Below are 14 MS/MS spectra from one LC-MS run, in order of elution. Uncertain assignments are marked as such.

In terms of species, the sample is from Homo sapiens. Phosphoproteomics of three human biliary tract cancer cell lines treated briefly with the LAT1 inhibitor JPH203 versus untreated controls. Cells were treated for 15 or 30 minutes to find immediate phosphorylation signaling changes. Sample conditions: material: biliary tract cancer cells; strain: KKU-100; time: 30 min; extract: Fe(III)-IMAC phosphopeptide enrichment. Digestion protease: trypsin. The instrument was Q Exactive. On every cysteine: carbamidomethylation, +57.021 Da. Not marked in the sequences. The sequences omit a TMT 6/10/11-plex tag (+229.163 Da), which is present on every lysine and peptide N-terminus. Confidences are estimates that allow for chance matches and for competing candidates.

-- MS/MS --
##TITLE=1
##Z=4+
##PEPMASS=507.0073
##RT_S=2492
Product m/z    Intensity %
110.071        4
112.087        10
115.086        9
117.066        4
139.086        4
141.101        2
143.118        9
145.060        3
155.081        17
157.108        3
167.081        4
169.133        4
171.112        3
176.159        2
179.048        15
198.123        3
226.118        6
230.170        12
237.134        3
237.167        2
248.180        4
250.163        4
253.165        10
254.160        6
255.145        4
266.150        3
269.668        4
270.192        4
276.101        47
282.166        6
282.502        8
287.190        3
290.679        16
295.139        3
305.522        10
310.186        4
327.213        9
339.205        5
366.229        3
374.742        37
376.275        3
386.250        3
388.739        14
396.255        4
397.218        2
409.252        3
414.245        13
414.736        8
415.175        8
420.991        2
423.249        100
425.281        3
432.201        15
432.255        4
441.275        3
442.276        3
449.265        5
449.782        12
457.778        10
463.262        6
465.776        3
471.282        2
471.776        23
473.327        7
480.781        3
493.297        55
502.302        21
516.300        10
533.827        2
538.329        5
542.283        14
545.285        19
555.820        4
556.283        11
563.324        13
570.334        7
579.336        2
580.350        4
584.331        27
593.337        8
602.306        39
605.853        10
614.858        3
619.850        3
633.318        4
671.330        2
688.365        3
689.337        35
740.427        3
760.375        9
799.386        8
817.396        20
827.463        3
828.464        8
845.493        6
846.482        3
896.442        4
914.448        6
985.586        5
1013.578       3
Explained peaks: 110.07 immonium H, 112.09 immonium R-NH3, 117.07 internal-SG-CO, 143.12 internal-GL-CO, 145.06 internal-SG, 155.08 internal-PG, 171.11 internal-GL, 179.05 y1, 226.12 internal-APG, 230.17 intact tag, 254.16 internal-RP, 266.15 internal-PAP, 270.19 internal-LR, 276.10 y2, 282.17 b3-NH3^2, 287.19 b1, 290.68 b3^2, 327.21 internal-GLR, 339.21 b4^2, 388.74 b5^2, 396.26 a2, 414.25 internal-SGLR, 415.18 y3-NH3, 423.25 b6-H3PO4^2, 432.20 y3, 471.78 b7-H3PO4^2, 545.29 y4, 555.82 b9-H3PO4^2, 556.28 b8^2, 563.32 b3-NH3, 580.35 b3, 584.33 b10-H3PO4^2, 602.31 y5, 619.85 b11-H3PO4^2, 633.32 b10^2, 671.33 y6-H2O, 689.34 y6, 760.38 y7, 799.39 y8-H2O, 817.40 y8, 845.49 b6-H3PO4, 896.44 y9-H2O, 914.45 y9, 1013.58 b8-H3PO4
Assignment: GHRPVS(ph)PAPGASGLRPC - 99%

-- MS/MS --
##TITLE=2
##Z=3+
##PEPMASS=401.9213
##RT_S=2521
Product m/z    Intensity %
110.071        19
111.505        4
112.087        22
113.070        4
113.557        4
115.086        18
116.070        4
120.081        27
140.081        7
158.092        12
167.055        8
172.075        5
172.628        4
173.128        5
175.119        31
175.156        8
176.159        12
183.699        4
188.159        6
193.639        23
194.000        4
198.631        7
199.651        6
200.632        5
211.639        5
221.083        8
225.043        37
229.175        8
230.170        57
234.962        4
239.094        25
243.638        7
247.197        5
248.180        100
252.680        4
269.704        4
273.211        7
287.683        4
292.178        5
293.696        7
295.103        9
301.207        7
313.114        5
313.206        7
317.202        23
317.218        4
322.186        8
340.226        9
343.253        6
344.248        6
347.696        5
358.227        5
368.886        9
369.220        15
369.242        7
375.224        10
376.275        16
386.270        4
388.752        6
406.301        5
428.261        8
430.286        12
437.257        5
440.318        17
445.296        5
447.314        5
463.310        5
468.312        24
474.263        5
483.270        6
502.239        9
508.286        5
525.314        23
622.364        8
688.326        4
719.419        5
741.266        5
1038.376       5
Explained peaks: 112.09 immonium R-NH3, 158.09 y1-NH3, 175.12 y1, 193.64 b1^2, 230.17 intact tag, 340.23 b4^2, 386.27 b1, 388.75 b5^2, 428.26 y4, 468.31 b2-NH3, 508.29 y5-NH3, 525.31 y5, 622.36 y6, 719.42 y7
Assignment: RVPPPALS(-h2o)R - 85% / none of these - 15%

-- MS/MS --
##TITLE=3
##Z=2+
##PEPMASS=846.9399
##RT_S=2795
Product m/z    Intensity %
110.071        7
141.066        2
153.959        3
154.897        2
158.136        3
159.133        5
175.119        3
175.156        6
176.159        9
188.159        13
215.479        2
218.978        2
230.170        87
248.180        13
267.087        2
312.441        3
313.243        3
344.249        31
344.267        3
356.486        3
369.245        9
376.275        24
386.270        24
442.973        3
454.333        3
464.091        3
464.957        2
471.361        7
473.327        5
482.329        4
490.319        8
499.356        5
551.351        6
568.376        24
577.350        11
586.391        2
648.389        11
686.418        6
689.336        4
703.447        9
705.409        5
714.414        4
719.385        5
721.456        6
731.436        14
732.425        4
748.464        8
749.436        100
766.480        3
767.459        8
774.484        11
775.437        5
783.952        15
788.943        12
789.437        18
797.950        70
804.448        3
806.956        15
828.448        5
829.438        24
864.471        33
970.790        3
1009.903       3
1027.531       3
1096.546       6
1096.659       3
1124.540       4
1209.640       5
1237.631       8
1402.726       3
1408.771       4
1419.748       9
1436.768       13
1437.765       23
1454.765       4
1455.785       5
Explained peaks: 230.17 intact tag, 376.28 y1, 386.27 b1, 471.36 a2, 482.33 b2-NH3, 490.32 y2, 499.36 b2, 568.38 b3-H2O, 577.35 y3, 586.39 b3, 648.39 y4, 749.44 y5, 797.95 parent-H3PO4^2, 864.47 y6
Assignment: RLSY(ph)N(deam)TASNK - 80% / RLSYNT(ph)ASNK as its M+1 isotope - 5% / none of these - 15%

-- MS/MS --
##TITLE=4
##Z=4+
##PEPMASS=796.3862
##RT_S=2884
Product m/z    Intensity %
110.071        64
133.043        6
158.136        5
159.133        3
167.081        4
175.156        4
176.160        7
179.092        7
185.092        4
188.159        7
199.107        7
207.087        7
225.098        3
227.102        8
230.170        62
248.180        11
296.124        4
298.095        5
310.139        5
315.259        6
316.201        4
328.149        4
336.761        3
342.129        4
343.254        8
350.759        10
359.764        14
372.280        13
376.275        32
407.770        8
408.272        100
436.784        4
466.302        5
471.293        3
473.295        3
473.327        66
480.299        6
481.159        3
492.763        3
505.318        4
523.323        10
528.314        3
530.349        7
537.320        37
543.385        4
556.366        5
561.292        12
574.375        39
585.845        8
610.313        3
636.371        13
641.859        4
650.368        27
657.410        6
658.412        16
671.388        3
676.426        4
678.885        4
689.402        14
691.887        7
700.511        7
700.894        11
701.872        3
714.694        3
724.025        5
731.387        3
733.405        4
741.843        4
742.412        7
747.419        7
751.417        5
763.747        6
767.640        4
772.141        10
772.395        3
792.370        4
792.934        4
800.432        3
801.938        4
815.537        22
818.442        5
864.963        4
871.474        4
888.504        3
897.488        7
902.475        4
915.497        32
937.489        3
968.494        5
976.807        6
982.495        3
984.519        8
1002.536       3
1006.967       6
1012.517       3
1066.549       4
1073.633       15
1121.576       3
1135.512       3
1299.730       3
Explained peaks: 110.07 immonium H, 133.04 immonium C(cam), 167.08 internal-SP-H2O, 185.09 internal-SP, 199.11 internal-TP, 207.09 internal-HS-H2O, 225.10 internal-HS, 227.10 internal-PE, 230.17 intact tag, 298.10 internal-CH, 315.26 a1, 342.13 internal-PED, 343.25 b1, 350.76 b2^2, 376.28 y1, 408.27 b3^2, 436.78 b4^2, 471.29 b5-H2O^2, 473.30 internal-KN(deam), 473.33 y2, 480.30 b5^2, 492.76 y7-H2O^2, 528.31 b6-H2O^2, 537.32 b6^2, 556.37 y3-H2O, 561.29 y8-H2O^2, 574.38 y3, 585.85 b7^2, 641.86 b8-NH3^2, 650.37 b8^2, 671.39 y4-H2O, 689.40 y4, 691.89 b9-H3PO4^2, 700.51 b2, 741.84 y12-H2O^2, 742.41 b10-H3PO4^2, 792.37 y13-H2O^2, 792.93 b11-H3PO4^2, 800.43 y5-H2O, 815.54 b3, 818.44 y5, 864.96 b13-H3PO4^2, 897.49 y6-H2O, 915.50 y6, 984.52 y7-H2O, 1002.54 y7, 1073.63 b6, 1121.58 y8-H2O, 1135.51 y20-H3PO4^2, 1299.73 b8
Assignment: IKN(deam)GSNPET(ph)TTSGGCHSPEDTPK - 90%

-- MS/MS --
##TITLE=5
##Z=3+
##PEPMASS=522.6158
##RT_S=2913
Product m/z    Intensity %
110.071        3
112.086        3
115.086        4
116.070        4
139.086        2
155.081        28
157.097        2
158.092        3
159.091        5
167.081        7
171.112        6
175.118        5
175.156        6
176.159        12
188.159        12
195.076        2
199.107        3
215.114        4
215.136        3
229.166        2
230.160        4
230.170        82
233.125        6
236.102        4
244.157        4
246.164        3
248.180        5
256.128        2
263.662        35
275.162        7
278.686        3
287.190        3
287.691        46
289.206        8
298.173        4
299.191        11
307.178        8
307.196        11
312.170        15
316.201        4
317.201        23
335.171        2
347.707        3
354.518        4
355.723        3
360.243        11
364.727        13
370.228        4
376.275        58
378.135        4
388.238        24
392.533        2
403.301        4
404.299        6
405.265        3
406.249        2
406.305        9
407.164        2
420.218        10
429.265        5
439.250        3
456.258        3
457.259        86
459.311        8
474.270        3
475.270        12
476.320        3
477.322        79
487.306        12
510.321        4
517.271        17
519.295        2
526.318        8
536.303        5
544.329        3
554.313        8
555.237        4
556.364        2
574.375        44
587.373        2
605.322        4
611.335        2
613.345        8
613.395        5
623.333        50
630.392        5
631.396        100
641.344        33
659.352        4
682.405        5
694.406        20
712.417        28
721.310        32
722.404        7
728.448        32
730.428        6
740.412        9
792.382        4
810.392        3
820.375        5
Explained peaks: 155.08 internal-PG, 171.11 internal-PT-CO, 199.11 internal-PT, 230.16 y2-H2O^2, 230.17 intact tag, 256.13 internal-GPT, 278.69 y3-H2O^2, 287.69 y3^2, 289.21 a1, 307.20 y4-H2O^2, 316.20 y4^2, 317.20 b1, 355.72 y5-H2O^2, 360.24 a2, 364.73 y5^2, 370.23 b2-H2O, 376.28 y1, 388.24 b2, 457.26 b3-H3PO4, 459.31 y2-H2O, 477.32 y2, 554.31 b4-H3PO4, 555.24 b3, 556.36 y3-H2O, 574.38 y3, 631.40 y4, 641.34 b5-H3PO4, 721.31 b5-H2O, 728.45 y5, 740.41 b6-H3PO4, 820.38 b6-H2O
Assignment: SAS(ph)PSVPGPTK - 99%

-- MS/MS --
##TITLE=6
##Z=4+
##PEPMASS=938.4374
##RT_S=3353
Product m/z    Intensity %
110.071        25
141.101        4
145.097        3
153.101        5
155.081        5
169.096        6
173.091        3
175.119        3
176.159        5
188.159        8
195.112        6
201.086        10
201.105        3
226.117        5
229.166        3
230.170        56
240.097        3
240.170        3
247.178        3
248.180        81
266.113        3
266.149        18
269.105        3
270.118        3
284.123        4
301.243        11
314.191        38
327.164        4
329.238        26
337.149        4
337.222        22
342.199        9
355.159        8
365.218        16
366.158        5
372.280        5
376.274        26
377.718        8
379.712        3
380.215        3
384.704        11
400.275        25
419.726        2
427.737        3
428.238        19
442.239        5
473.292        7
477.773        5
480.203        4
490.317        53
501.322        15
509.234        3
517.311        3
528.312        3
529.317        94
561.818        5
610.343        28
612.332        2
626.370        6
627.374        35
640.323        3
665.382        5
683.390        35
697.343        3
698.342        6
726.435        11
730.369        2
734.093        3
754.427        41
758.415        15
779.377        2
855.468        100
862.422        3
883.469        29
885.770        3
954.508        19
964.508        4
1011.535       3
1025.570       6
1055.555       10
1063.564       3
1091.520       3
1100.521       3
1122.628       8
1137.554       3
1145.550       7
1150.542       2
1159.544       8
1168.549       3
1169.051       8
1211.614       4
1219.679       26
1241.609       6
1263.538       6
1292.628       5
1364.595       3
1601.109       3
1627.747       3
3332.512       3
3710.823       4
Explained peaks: 110.07 immonium H, 226.12 internal-PGA, 230.17 intact tag, 266.11 internal-EPG-H2O, 266.15 internal-PPA, 284.12 internal-EPG, 314.19 y3^2, 355.16 internal-AEPG, 365.22 internal-PPAV, 366.16 internal-PMH, 376.27 y1, 379.71 y4^2, 380.22 y4^2+i, 419.73 y5-NH3^2, 428.24 y5^2, 473.29 y2-NH3, 477.77 y6^2, 480.20 internal-PMHN, 490.32 y2, 561.82 y8^2, 610.34 y9^2, 627.37 y3, 758.42 y4, 855.47 y5, 1025.57 y7, 1122.63 y8, 1219.68 y9
Assignment: ARVAEPGAEATSSTGEES(ph)GS(ph)EHPPAVPMHNK as its M+2 isotope - 10% / ARVAEPGAEATS(ph)STGEESGS(ph)EHPPAVPMHNK as its M+2 isotope - 10% / ARVAEPGAEATS(ph)STGEES(ph)GSEHPPAVPMHNK as its M+2 isotope - 10% / ARVAEPGAEATSS(ph)TGEESGS(ph)EHPPAVPMHNK as its M+2 isotope - 10% / none of these - 60%

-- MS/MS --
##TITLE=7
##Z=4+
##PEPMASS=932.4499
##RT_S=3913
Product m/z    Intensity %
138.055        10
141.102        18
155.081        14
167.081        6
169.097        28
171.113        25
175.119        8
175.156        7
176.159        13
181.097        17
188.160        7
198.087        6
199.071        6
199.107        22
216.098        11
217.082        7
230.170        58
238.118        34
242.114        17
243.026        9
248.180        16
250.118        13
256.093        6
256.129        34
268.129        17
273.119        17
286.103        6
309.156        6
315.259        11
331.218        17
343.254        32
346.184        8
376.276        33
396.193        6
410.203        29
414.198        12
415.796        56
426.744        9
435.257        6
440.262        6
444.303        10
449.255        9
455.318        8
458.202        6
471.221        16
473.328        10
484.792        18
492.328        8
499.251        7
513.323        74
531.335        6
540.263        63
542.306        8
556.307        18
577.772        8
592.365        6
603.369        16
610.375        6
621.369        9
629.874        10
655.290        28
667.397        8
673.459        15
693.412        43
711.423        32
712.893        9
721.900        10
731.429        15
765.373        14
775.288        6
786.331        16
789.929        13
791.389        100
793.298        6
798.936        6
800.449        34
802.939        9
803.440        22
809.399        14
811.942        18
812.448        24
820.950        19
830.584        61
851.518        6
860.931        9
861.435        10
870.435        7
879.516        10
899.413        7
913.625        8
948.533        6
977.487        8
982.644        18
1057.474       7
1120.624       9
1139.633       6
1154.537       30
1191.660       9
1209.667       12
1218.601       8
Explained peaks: 230.17 intact tag, 238.12 internal-PAS-H2O, 256.13 internal-PAS, 273.12 internal-SQG, 331.22 b1, 376.28 y1, 414.20 internal-PTSQ, 415.80 y3^2, 444.30 b2, 471.22 internal-PTSQG, 499.25 internal-PASATA, 513.32 b3-H2O, 531.34 b3, 610.38 b4-H2O, 629.87 y7-H3PO4^2, 711.42 b5-H3PO4, 791.39 b5-H2O, 809.40 b5, 830.58 y3, 879.52 b7-H3PO4, 913.63 y4-H3PO4, 977.49 b7, 1209.67 b11-H3PO4, 1218.60 b10-H2O
Assignment: TLSPT(ph)PASATAPTSQGIPTS(ph)DEEST(ph)PKK - 40% / TLSPT(ph)PASATAPTSQGIPT(ph)SDEEST(ph)PKK - 25% / TLS(ph)PTPASATAPTSQGIPT(ph)S(ph)DEESTPKK - 10% / none of these - 25%

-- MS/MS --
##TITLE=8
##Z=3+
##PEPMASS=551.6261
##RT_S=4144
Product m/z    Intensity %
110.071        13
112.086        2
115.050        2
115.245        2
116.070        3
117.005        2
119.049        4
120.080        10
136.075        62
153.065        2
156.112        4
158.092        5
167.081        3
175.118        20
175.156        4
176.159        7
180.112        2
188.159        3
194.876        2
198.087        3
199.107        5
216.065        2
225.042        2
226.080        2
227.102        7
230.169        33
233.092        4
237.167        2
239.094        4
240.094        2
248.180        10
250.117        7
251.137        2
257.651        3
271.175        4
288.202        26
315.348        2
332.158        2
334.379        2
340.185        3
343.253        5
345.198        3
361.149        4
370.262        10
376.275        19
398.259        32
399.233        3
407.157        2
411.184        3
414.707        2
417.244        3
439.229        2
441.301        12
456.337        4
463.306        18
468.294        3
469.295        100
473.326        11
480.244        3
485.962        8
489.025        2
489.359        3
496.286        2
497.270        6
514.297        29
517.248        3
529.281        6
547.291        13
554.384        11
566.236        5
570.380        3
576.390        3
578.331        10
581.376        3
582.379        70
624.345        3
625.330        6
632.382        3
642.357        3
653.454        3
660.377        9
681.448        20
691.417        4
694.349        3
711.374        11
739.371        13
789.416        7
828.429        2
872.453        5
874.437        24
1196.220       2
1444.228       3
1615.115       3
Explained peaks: 112.09 immonium R-NH3, 136.08 immonium Y, 158.09 y1-NH3, 175.12 y1, 199.11 internal-PE-CO, 227.10 internal-PE, 230.17 intact tag, 257.65 y4^2, 271.18 y2-NH3, 288.20 y2, 340.19 internal-PEI, 370.26 a2, 398.26 b2, 399.23 y3-H2O, 417.24 y3, 441.30 a3, 469.30 b3, 496.29 y4-H2O, 497.27 y4-NH3, 514.30 y4, 554.38 a4, 582.38 b4, 624.35 y5-H2O, 625.33 y5-NH3, 642.36 y5, 653.45 a5, 681.45 b5, 711.37 y6-H3PO4, 874.44 y7-H3PO4
Assignment: PAALVYS(ph)QPEIR - 99%

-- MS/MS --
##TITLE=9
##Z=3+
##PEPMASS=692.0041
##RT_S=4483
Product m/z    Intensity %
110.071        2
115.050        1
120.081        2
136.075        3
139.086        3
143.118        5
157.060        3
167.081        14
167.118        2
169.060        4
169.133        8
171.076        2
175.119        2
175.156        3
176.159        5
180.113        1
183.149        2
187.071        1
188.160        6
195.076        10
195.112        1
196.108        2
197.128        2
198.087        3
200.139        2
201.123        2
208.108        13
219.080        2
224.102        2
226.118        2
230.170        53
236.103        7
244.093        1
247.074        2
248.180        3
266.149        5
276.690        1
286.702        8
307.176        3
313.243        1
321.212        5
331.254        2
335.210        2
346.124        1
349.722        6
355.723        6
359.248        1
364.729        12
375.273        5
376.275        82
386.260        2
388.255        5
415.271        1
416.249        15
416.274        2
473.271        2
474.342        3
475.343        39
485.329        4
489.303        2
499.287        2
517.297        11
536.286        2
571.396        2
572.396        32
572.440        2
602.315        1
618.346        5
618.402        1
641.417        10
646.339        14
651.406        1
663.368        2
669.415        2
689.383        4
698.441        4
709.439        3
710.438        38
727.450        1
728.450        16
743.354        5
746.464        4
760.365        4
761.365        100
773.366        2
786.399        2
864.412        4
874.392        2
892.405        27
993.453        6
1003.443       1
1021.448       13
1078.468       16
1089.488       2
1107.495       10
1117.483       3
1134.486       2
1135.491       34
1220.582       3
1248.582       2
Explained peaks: 115.05 internal-GG, 169.06 internal-EG-H2O, 169.13 internal-PV-CO, 187.07 internal-EG, 197.13 internal-PV, 201.12 internal-IS, 219.08 internal-DM-CO, 230.17 intact tag, 244.09 internal-EGG, 247.07 internal-DM, 286.70 y3^2, 321.21 y4-H3PO4^2, 346.12 internal-TED, 359.25 y1-NH3, 364.73 y5-H3PO4^2, 376.28 y1, 388.26 a1, 416.25 b1, 475.34 y2, 489.30 a2, 499.29 b2-H2O, 517.30 b2, 572.40 y3, 618.35 a3, 641.42 y4-H3PO4, 646.34 b3, 728.45 y5-H3PO4, 743.35 b4-H2O, 761.37 b4, 864.41 a5, 874.39 b5-H2O, 892.41 b5, 993.45 a6, 1003.44 b6-H2O, 1021.45 b6, 1078.47 b7, 1107.50 a8, 1117.48 b8-H2O, 1135.49 b8, 1220.58 a9, 1248.58 b9
Assignment: WTEDMEGGISS(ph)PVK - 98%

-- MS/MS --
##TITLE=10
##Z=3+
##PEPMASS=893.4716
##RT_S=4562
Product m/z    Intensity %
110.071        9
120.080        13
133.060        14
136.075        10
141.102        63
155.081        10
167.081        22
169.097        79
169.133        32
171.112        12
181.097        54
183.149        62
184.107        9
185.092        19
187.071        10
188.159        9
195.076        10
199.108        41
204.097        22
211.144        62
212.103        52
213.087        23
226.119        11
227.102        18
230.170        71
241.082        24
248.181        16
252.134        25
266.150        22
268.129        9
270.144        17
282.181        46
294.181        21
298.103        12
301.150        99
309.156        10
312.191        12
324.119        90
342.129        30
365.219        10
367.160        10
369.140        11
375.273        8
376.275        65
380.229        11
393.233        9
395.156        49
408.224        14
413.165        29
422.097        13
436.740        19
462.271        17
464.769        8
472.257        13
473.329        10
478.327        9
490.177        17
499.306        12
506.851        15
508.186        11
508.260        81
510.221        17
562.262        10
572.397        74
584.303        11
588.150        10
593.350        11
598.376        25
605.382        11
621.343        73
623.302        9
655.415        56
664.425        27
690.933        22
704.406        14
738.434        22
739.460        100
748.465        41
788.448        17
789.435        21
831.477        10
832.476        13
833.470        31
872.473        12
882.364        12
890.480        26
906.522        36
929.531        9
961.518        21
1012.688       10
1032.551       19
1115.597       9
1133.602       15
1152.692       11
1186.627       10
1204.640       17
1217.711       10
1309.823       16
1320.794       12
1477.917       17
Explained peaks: 136.08 immonium Y, 212.10 y2-H2O, 213.09 y2-NH3, 230.17 intact tag, 301.15 y3, 393.23 b1, 508.26 b2, 584.30 y6, 593.35 a3, 621.34 b3, 789.44 b5, 872.47 b6-H2O, 890.48 b6, 961.52 b7, 1032.55 b8, 1115.60 b9-H2O, 1133.60 b9, 1186.63 b10-H2O, 1204.64 b10
Assignment: YDIPATAATATSPTPNPVPSVPANP - 90%

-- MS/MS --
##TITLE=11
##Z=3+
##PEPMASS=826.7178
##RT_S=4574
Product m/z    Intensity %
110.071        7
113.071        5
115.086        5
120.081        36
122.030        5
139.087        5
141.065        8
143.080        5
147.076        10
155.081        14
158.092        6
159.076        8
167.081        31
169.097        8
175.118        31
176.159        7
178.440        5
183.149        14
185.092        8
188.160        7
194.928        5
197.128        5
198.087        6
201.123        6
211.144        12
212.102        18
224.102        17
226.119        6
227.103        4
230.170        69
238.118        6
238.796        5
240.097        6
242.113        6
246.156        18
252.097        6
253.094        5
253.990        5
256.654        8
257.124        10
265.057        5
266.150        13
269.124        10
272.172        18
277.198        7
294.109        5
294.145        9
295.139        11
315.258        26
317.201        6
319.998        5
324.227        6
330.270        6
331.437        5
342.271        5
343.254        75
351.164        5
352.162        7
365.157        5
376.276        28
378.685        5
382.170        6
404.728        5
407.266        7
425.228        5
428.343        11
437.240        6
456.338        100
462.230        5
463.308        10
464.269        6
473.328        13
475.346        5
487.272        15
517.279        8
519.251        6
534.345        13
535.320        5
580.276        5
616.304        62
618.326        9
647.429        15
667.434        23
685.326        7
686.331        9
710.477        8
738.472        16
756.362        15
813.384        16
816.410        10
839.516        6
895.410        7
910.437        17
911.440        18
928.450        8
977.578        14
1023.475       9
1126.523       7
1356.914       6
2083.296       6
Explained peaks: 120.08 immonium F, 158.09 y1-NH3, 175.12 y1, 224.10 internal-PGS-H2O, 226.12 internal-PGA, 230.17 intact tag, 242.11 internal-PGS, 246.16 y2, 315.26 a1, 343.25 b1, 378.69 y8-H3PO4^2, 428.34 a2, 456.34 b2, 462.23 y4, 519.25 y5, 616.30 y6, 667.43 b4, 685.33 y7-H3PO4, 686.33 y7-H3PO4+i, 710.48 a5, 738.47 b5, 756.36 y8-H3PO4, 813.38 y9-H3PO4, 839.52 b6, 910.44 y10-H3PO4, 911.44 y10-H3PO4+i
Assignment: LIPNATGTGTFS(ph)PGAS(ph)PGSEAR as its M+1 isotope - 50% / LIPNATGT(ph)GTFSPGAS(ph)PGSEAR as its M+1 isotope - 30% / LIPNATGTGT(ph)FSPGAS(ph)PGSEAR as its M+1 isotope - 15%

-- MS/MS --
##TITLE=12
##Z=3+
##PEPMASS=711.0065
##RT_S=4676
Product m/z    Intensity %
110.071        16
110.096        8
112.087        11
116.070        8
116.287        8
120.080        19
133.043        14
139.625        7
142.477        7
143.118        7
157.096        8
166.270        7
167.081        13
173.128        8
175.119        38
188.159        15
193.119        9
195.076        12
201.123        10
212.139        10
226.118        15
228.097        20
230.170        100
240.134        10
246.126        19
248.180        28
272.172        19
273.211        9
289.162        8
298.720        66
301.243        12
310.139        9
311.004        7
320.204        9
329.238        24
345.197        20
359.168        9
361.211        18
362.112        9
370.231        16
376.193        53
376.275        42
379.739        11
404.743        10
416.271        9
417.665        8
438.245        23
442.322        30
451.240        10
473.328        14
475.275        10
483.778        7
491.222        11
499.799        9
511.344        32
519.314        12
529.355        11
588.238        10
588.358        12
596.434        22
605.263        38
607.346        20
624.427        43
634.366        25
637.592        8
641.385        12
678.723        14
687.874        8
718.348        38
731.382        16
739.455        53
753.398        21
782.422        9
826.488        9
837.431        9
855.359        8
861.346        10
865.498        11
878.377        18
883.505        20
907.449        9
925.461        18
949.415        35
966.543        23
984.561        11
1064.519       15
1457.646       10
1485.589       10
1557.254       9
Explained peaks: 112.09 immonium R-NH3, 133.04 immonium C(cam), 175.12 y1, 230.17 intact tag, 289.16 y2, 301.24 a1, 329.24 b1, 359.17 y3-NH3, 376.19 y3, 442.32 b2, 491.22 y4, 511.34 b3-H3PO4, 588.24 y5-NH3, 605.26 y5, 624.43 b4-H3PO4, 718.35 y6, 739.46 b5-H3PO4, 826.49 b6-H3PO4, 837.43 b5, 861.35 y7-NH3, 878.38 y7, 883.51 b7-H3PO4, 949.42 y8, 984.56 b8-H3PO4, 1064.52 b8-H2O
Assignment: VLS(ph)LDSGTVACLNDSNR as its M+1 isotope - 99%

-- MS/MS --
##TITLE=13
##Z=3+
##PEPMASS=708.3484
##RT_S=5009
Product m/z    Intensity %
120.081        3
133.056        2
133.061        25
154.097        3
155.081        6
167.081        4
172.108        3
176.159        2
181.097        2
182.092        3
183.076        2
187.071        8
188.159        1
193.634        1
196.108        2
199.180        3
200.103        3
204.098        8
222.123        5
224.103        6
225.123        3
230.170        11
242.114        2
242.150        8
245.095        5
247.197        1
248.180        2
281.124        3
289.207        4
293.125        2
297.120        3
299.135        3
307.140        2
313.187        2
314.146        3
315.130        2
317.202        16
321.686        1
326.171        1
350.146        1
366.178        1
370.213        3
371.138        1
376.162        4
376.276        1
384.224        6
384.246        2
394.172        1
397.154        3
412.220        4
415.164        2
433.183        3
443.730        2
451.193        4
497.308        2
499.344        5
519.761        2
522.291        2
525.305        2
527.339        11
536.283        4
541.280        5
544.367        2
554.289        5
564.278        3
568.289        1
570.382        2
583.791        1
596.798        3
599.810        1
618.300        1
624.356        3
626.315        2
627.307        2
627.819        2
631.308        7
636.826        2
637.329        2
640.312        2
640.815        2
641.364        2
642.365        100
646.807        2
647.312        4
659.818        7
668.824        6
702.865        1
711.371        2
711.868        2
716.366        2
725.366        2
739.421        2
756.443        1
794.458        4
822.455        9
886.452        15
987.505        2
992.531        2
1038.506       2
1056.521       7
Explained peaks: 133.06 y1, 155.08 internal-PG, 172.11 internal-QA-CO, 187.07 y2-NH3, 200.10 internal-QA, 204.10 y2, 224.10 internal-PGS-H2O, 230.17 intact tag, 242.11 internal-PGS, 242.15 internal-LQ, 245.10 internal-PM(ox), 289.21 a1, 299.14 internal-PGSG, 313.19 internal-LQA, 314.15 y3-H2O, 315.13 y3-NH3, 317.20 b1, 326.17 internal-PLD, 412.22 internal-PGSGL, 499.34 a3, 525.31 internal-PGSGLI, 527.34 b3, 624.36 b4-H2O, 642.37 b4, 739.42 b5, 822.46 b6-CH4SO, 886.45 b6, 987.51 b7, 1056.52 b8-H3PO4
Assignment: SPLDPM(ox)TS(ph)PGSGLILQAN - 85% / SPLDPM(ox)TSPGS(ph)GLILQAN - 15%

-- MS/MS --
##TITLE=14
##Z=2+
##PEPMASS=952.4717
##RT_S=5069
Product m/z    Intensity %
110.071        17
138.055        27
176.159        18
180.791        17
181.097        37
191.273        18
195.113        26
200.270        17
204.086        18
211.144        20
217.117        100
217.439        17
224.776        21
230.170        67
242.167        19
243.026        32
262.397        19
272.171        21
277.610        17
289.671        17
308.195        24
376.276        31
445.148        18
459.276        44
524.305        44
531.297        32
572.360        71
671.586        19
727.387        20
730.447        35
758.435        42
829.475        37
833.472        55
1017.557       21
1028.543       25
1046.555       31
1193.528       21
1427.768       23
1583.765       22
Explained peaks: 217.12 y2, 230.17 intact tag, 308.20 internal-PPL, 459.28 b2, 524.31 y5, 572.36 b3, 730.45 a4, 758.44 b4, 829.48 b5
Assignment: TQLWASEPGT(ph)PPLPT - 65% / none of these - 35%